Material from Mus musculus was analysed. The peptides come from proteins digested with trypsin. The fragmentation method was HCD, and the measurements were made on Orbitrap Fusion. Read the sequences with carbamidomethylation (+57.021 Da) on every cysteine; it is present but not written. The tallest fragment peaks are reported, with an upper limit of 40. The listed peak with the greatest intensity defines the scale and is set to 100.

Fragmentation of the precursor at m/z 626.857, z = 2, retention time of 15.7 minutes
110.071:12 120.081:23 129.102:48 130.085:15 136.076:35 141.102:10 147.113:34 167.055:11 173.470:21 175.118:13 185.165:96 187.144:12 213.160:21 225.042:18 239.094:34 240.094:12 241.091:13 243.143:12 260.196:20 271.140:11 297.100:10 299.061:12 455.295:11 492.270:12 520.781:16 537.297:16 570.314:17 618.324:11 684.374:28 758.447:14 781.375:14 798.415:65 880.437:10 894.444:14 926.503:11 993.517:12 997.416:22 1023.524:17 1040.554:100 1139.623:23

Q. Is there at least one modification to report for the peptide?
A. Yes, a diglycine remnant of ubiquitin on K3.

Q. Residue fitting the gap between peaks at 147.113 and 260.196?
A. A gap of 113.083 fits leucine or isoleucine (L/I), residue mass 113.084.

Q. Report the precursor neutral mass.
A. Subtract 1.00728 from the m/z and multiply the result by 2: 1251.699 Da.

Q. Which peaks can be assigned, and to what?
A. 147.11 -> y1; 260.20 -> y2; 684.37 -> y5; 798.42 -> y6; 1040.55 -> y7; 520.78 -> y7^2; 1139.62 -> y8; 570.31 -> y8^2; 213.16 -> b2; 455.30 -> b3; 993.52 -> b7; 129.10 -> y1-18; 130.09 -> y1-17; 1023.52 -> y7-17; 185.17 -> a2; 120.08 -> Imm-F; 136.08 -> Imm-Y

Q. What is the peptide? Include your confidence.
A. IVK[+114.0429]NFNYLK, probability 99%

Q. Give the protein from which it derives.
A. Cytochrome P450 2C29 (Cyp2c29, Q64458), residues 233 to 241.

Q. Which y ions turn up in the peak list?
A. y1, y2, y5, y6, y7 and y8.

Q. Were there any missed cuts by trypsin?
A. The peptide contains none.